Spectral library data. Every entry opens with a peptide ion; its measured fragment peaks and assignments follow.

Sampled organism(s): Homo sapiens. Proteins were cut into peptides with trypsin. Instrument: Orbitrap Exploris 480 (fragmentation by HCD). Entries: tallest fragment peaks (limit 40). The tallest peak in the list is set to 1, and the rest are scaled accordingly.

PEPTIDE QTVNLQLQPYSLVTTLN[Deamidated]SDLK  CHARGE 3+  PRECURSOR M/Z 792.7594
120.081 -> 0.071
130.086 -> 0.043 [y1-NH3]
136.076 -> 0.051 [Imm-Y]
147.113 -> 0.055 [y1]
173.129 -> 0.053
187.144 -> 0.046
201.124 -> 0.052
227.289 -> 0.042
227.296 -> 1.000
229.118 -> 0.042
230.114 -> 0.053 [b2]
233.128 -> 0.123
260.197 -> 0.055 [y2]
261.123 -> 0.097
330.145 -> 0.105 [int. PYS-H2O]
334.174 -> 0.041
348.156 -> 0.059 [int. PYS]
357.250 -> 0.098
443.229 -> 0.048 [b4]
522.322 -> 0.052
539.282 -> 0.062 [b5-NH3]
559.681 -> 0.042
568.352 -> 0.054
650.735 -> 0.062
667.341 -> 0.060 [b6-NH3]
679.087 -> 0.046
684.368 -> 0.102 [b6]
726.385 -> 0.061 [y13²⁺]
765.474 -> 0.042
784.489 -> 0.055
877.554 -> 0.055
878.558 -> 0.058
891.479 -> 0.060
892.462 -> 0.277 [y8]
907.501 -> 0.056 [b8-H2O]
908.486 -> 0.072 [b8-NH3]
925.510 -> 0.133 [b8]
991.531 -> 0.156 [y9]
1104.614 -> 0.056 [y10]
1191.646 -> 0.147 [y11]
Certainty: high

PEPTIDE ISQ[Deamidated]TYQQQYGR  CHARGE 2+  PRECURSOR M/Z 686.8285
129.102 -> 0.153
136.076 -> 0.175 [Imm-Y]
143.118 -> 0.327
147.113 -> 0.133
171.113 -> 0.126
173.129 -> 0.178 [a2]
175.119 -> 0.138 [y1]
183.113 -> 0.075 [b2-H2O]
199.072 -> 0.079
201.087 -> 0.097
201.123 -> 0.226 [b2]
215.139 -> 0.227
216.098 -> 0.168
227.291 -> 0.370
227.299 -> 1.000
232.141 -> 0.218 [y2]
237.123 -> 0.076
300.119 -> 0.076 [int. SQ[Deamidated]T-H2O]
310.176 -> 0.340
312.156 -> 0.306 [b3-H2O]
318.130 -> 0.082 [int. SQ[Deamidated]T]
322.188 -> 0.135
378.202 -> 0.167
395.204 -> 0.279 [y3]
431.213 -> 0.142 [b4]
463.212 -> 0.092 [y7-NH3²⁺]
473.239 -> 0.209
523.262 -> 0.312 [y4]
601.265 -> 0.096
621.779 -> 0.085 [y10-NH3²⁺]
651.321 -> 0.557 [y5]
677.822 -> 0.121 [p-H2O²⁺]
762.354 -> 0.192 [y6-NH3]
779.379 -> 0.665 [y6]
857.383 -> 0.081
942.442 -> 0.717 [y7]
985.428 -> 0.100
986.426 -> 0.160
1043.490 -> 0.658 [y8]
1172.531 -> 0.393 [y9]
Certainty: very high

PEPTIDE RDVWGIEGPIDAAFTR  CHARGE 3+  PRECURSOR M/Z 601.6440
120.081 -> 0.140 [Imm-F]
127.087 -> 0.083 [int. GP-CO]
129.102 -> 0.068
133.065 -> 0.145
136.076 -> 0.164
143.118 -> 0.069
155.082 -> 0.093 [int. GP]
175.119 -> 0.092 [y1]
183.149 -> 0.163
201.123 -> 0.102 [int. ID-CO]
227.291 -> 0.236
227.299 -> 1.000
229.118 -> 0.059 [int. ID]
275.125 -> 0.057
326.171 -> 0.069 [int. PID]
341.219 -> 0.098
351.203 -> 0.088
423.234 -> 0.066 [y3]
445.740 -> 0.323 [y8²⁺]
486.340 -> 0.138
494.272 -> 0.165 [y4]
519.791 -> 0.073
565.310 -> 0.348 [y5]
614.304 -> 0.377 [b5]
680.336 -> 0.579 [y6]
699.398 -> 0.102 [a6]
702.302 -> 0.082
727.388 -> 0.384 [b6]
744.348 -> 0.068
758.346 -> 0.059
793.420 -> 0.125 [y7]
794.367 -> 0.071
828.435 -> 0.058 [a7]
856.431 -> 0.262 [b7]
890.469 -> 0.189 [y8]
899.904 -> 0.106
913.452 -> 0.446 [b8]
947.494 -> 0.264 [y9]
1076.536 -> 0.062 [y10]
1077.542 -> 0.081 [y10 M+1]
Certainty: very high

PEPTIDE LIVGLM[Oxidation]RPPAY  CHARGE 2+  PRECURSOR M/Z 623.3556
120.081 -> 0.287
129.102 -> 0.197
130.086 -> 0.105
136.076 -> 0.535 [Imm-Y]
143.118 -> 0.171 [int. GL-CO]
147.113 -> 0.189
157.134 -> 0.109
159.092 -> 0.166
171.113 -> 0.155 [int. GL]
173.128 -> 0.112
175.119 -> 0.127
185.165 -> 0.083 [int. IV-CO]
199.181 -> 0.782 [a2]
201.124 -> 0.213
204.134 -> 0.069
207.113 -> 0.152
213.160 -> 0.075 [int. IV]
215.139 -> 0.134
225.098 -> 0.129
227.176 -> 0.706 [b2]
227.290 -> 0.080
227.297 -> 1.000
229.118 -> 0.086
233.165 -> 0.069
237.124 -> 0.078
272.172 -> 0.111
284.197 -> 0.093
419.734 -> 0.107
432.224 -> 0.218 [y7²⁺]
447.224 -> 0.108 [y4]
482.746 -> 0.089
510.271 -> 0.365 [y9²⁺]
603.325 -> 0.125 [y5]
750.361 -> 0.284 [y6]
856.468 -> 0.269 [y8-CH4SO]
863.438 -> 0.366 [y7]
920.466 -> 0.712 [y8]
955.537 -> 0.256 [y9-CH4SO]
964.487 -> 0.087
1019.533 -> 0.499 [y9]
Certainty: very high

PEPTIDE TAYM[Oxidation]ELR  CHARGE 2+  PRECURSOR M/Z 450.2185
120.081 -> 0.079
129.102 -> 0.148
130.086 -> 0.074
136.076 -> 0.642 [Imm-Y]
143.118 -> 0.188
145.097 -> 1.000 [a2]
147.113 -> 0.146
157.134 -> 0.629
173.092 -> 0.455 [b2]
175.119 -> 0.217 [y1]
185.128 -> 0.270
187.144 -> 0.080
199.071 -> 0.055
207.113 -> 0.077
215.139 -> 0.073
227.290 -> 0.104
227.298 -> 0.505
230.081 -> 0.063
249.637 -> 0.142
288.203 -> 0.137 [y2]
332.177 -> 0.175 [y5-CH4SO²⁺]
364.176 -> 0.649 [y5²⁺]
399.695 -> 0.087 [y6²⁺]
417.246 -> 0.220 [y3]
440.734 -> 0.075
441.215 -> 0.078 [p-H2O²⁺]
498.267 -> 0.244
500.283 -> 0.200 [y4-CH4SO]
512.294 -> 0.084
564.281 -> 0.423 [y4]
567.276 -> 0.077
585.299 -> 0.351
627.320 -> 0.060
663.346 -> 0.609 [y5-CH4SO]
696.331 -> 0.091
714.342 -> 0.462
727.344 -> 0.952 [y5]
734.383 -> 0.123 [y6-CH4SO]
785.378 -> 0.558
798.381 -> 0.159 [y6]
Certainty: very high